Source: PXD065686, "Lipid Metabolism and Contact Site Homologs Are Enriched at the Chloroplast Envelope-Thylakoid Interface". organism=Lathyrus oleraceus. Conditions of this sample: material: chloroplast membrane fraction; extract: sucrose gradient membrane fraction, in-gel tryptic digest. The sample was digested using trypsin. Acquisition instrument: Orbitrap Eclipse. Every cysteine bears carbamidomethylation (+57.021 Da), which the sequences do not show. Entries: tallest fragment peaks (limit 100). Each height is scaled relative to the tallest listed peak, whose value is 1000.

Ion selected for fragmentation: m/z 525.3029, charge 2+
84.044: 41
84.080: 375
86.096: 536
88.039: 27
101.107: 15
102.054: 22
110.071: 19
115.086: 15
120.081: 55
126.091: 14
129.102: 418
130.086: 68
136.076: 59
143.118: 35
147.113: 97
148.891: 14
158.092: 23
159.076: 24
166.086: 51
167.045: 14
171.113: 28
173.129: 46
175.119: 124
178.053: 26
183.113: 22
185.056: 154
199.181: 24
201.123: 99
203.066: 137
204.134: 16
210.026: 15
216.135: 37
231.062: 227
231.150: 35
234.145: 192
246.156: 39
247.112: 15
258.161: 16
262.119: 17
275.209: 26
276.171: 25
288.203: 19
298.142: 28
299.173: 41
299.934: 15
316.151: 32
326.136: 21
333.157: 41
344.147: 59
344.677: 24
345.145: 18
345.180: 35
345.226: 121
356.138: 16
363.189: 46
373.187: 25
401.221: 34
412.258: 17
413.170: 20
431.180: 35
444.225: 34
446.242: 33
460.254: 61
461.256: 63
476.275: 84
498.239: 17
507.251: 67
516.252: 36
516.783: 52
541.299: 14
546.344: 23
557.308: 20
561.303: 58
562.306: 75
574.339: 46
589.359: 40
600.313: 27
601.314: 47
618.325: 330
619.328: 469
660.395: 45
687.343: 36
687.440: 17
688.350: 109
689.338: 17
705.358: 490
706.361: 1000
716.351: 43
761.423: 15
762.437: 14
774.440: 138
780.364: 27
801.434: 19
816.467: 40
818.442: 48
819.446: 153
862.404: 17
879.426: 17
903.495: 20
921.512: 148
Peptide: KFNAIIESK [confident, 99%]
PTMs: none; Monoisotopic mass: 1048.5917 Da; Source protein: Protein kinase domain-containing protein (KIW84_060781, A0A9D4W3U7); Organism: Pisum sativum
Fragment ions: 84.04 imm E-H2O, 84.08 imm K-NH3, 86.10 imm L/I, 101.11 a1, 102.05 imm E, 120.08 imm F, 129.10 y1-H2O, 130.09 y1-NH3, 147.11 y1, 216.14 y2-H2O, 234.15 y2, 258.16 b2-H2O, 276.17 b2, 299.17 internal-NAI, 333.16 internal-FNA, 345.18 y3-H2O, 363.19 y3, 373.19 b3-NH3, 412.26 internal-NAII, 444.23 b4-NH3, 446.24 internal-FNAI, 461.26 b4, 476.28 y4, 546.34 a5, 557.31 b5-NH3, 574.34 b5, 589.36 y5, 660.40 y6, 774.44 y7, 816.47 b7, 903.50 b8, 921.51 y8
Probably co-isolated: DDLSGTDVAR (2+, m/z 524.75): 175.12 y1, 231.06 b2, 246.16 y2, 344.15 b3, 345.23 y3, 431.18 b4, 460.25 y4, 561.30 y5, 618.33 y6, 705.36 y7, 818.44 y8